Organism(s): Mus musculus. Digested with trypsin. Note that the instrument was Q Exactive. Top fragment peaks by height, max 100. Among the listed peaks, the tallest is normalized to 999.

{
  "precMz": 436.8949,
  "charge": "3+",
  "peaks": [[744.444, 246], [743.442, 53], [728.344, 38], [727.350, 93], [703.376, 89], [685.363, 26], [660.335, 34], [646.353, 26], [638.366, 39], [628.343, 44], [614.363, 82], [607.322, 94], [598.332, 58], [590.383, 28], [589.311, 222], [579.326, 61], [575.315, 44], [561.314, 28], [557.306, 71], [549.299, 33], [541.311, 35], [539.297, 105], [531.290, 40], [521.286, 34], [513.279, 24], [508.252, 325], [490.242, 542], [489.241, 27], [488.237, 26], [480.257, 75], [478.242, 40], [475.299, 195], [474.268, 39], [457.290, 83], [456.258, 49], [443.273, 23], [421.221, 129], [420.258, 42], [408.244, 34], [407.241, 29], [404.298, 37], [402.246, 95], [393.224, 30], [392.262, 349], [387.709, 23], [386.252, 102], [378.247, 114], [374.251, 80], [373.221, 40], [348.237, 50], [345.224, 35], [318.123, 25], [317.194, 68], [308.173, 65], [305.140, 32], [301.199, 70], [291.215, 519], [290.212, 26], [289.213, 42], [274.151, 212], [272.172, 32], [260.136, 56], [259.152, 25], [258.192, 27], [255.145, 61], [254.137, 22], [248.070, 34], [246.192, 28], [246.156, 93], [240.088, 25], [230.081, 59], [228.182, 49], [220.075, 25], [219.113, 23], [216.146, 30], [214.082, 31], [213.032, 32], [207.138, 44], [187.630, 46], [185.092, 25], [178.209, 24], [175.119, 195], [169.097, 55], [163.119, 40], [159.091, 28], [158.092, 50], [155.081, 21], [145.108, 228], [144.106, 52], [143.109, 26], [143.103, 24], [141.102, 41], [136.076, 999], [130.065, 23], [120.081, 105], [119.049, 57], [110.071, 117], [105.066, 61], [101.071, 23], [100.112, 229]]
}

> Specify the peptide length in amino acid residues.
The peptide is 8 residues long.

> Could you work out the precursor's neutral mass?
1307.663 Da, calculated as (m/z − 1.00728) × 3.

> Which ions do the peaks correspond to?
y(1)	291.215
y(2)	392.262
y(3)	539.297
b(1)	274.151
b(2)	421.221
b(3)	508.252
b(4)	607.322
y(2)-18	374.251
y(2)-18(2+)	187.630
y(3)-64	475.299
y(3)-18	521.286
y(4)-64	638.366
b(3)-18	490.242
b(4)-18	589.311
a(1)	246.156
a(2)	393.224
a(3)	480.257
a(4)	579.326
Imm-F	120.081
Imm-Y	136.076
intact tag	145.108

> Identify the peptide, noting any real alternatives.
(itraq4)-EFSVYM(ox)TK(itraq4), confident, 99%